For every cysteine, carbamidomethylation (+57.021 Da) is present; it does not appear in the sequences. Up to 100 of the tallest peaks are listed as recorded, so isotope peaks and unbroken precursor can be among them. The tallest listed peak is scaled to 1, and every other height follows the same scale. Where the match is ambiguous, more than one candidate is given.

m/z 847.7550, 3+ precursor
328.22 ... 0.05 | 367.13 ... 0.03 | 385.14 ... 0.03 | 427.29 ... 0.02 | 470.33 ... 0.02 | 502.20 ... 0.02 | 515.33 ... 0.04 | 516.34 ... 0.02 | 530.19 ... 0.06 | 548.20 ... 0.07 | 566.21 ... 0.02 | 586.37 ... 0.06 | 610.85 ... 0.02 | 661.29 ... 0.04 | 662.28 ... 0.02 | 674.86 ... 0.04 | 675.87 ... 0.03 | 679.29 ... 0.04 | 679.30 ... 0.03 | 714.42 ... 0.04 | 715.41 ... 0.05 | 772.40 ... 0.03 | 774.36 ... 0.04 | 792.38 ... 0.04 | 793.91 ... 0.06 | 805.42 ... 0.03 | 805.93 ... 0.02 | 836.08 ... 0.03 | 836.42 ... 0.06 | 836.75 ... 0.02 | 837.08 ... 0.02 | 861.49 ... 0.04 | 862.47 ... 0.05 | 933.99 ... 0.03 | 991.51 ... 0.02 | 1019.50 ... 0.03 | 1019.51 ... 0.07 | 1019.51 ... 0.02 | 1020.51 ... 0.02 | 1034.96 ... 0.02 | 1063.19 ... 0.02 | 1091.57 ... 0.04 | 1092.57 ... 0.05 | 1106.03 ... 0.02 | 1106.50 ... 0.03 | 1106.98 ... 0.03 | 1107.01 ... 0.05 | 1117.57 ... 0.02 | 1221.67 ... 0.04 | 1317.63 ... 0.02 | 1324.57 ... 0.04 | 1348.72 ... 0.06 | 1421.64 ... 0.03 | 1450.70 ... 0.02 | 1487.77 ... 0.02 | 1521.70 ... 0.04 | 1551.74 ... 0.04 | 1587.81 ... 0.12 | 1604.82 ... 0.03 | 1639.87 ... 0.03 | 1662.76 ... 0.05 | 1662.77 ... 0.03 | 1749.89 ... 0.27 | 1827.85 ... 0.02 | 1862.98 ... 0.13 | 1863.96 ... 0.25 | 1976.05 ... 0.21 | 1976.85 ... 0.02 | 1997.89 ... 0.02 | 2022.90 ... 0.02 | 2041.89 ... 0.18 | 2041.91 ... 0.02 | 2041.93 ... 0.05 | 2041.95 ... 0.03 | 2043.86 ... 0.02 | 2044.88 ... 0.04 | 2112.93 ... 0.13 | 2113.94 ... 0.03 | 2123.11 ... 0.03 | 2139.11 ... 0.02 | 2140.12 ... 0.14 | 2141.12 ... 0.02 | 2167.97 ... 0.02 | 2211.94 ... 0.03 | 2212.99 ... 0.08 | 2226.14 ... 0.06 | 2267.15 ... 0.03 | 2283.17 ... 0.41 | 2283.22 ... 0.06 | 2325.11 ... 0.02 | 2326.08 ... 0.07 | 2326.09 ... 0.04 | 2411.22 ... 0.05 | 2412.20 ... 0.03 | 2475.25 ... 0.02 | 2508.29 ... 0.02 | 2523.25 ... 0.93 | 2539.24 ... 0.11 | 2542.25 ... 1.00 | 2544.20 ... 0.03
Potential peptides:
* EEGSYLLYTHEKTEFQALLNR: 99%
PTMs: none; Formula: C114H173N29O37; Monoisotopic mass: 2540.2547 Da; Precursor mass error: -4.5 ppm; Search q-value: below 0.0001; Precursor neutral mass: 2540.243 Da; Residues the ladder does not order: T9-H10, E11-K12, L18-R21
Ion assignments: 515.33 is y4, 586.37 is y5, 714.42 is y6, 861.49 is y7, 1091.57 is y9, 1348.72 is y11, 674.86 is y11^2, 793.91 is y13^2, 1749.89 is y14, 1862.98 is y15, 1976.05 is y16, 2139.11 is y17, 2226.14 is y18, 2283.17 is y19, 566.21 is b5, 679.29 is b6, 792.38 is b7, 1450.70 is b12, 1551.74 is b13, 1827.85 is b15, 385.14 is b4-H2O, 548.20 is b5-H2O, 661.29 is b6-H2O, 774.36 is b7-H2O, 1662.76 is b14-H2O, 516.34 is y4 isotope, 662.28 is b6-H2O isotope, 1092.57 is y9 isotope

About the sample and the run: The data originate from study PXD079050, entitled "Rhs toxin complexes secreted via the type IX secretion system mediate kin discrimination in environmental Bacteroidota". The material is from Chryseobacterium nematophagum. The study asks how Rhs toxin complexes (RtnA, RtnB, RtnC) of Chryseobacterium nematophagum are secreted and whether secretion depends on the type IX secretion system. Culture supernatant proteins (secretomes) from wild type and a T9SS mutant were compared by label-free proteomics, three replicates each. Sample details: material: culture supernatant (secreted proteins); genotype: wild type; time: overnight culture; extract: TCA precipitation. Digestion was done with trypsin. The instrument in this experiment was timsTOF HT.